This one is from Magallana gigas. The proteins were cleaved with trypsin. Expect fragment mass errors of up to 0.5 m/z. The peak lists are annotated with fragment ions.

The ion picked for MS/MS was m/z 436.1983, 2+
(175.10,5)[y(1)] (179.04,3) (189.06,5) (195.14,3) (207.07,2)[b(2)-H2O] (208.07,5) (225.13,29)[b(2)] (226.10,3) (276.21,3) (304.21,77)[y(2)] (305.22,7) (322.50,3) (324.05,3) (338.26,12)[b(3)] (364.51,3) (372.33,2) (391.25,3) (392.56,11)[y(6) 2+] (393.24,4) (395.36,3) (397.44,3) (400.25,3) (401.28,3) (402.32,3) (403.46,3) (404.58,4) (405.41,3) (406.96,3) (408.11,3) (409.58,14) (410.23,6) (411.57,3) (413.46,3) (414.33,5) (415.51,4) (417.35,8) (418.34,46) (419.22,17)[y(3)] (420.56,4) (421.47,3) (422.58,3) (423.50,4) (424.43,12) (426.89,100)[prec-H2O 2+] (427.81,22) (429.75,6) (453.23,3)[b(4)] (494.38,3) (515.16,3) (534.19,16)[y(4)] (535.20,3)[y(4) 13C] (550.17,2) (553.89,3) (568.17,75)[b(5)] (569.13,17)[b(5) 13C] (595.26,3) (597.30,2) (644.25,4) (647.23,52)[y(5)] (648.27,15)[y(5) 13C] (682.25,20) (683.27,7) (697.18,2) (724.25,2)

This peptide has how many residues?
Residue count: 7.

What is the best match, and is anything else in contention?
SHLDDER
Confidence in the match: confident